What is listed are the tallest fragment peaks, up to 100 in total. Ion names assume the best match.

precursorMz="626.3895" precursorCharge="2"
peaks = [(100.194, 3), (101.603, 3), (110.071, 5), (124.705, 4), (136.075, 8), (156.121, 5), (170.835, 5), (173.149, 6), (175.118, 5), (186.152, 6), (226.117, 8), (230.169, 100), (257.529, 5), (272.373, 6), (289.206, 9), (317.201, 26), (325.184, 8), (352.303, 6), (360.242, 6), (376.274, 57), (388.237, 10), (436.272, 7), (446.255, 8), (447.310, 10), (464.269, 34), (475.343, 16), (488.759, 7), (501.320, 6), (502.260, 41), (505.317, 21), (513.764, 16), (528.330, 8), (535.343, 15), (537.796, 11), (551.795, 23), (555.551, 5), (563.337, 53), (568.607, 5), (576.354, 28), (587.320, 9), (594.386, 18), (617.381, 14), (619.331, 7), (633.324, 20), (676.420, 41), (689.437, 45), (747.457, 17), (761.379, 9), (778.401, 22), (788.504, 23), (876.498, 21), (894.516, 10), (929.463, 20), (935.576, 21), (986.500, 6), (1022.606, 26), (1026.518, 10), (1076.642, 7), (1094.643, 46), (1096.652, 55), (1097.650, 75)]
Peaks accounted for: y1 at 376.274 | y2 at 505.317 | y3 at 576.354 | y4 at 689.437 | y5 at 788.504 | y6 at 935.576 | b1 at 317.201 | b2 at 464.269 | b3 at 563.337 | b4 at 676.420 | b5 at 747.457 | b6 at 876.498 | b2-H2O at 446.255 | a1 at 289.206 | a2 at 436.272 | a3 at 535.343 | parent-H2O 2+ at 617.381 | intact tag at 230.169
Putative IDs:
* [+229.1629]-SFVLAEK[+229.1629], 99%
PTMs: a TMT 6/10/11-plex tag on the N-terminus and a TMT 6/10/11-plex tag on K7
Molecular formula: C53[13C]8H100N10[15N]2O15
Calculated mass: 1250.7640 Da
Mass error: +0.3 ppm
Backbone bonds with an ion: 6 of 6
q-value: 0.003
Source protein: Fatty acid synthase (FASN, A0ABI7YDG3)
Protein positions: 2263-2269
Protein's organism: Felis catus
Measured neutral mass: 1250.764 Da
Termini: one end was not made by the enzyme

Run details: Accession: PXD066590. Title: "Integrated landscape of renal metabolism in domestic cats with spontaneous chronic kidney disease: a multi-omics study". The sample analysed here came from Felis catus. Experimental condition: material: kidney cortex. The enzyme used for digestion was trypsin. Data were collected on Orbitrap Fusion Lumos.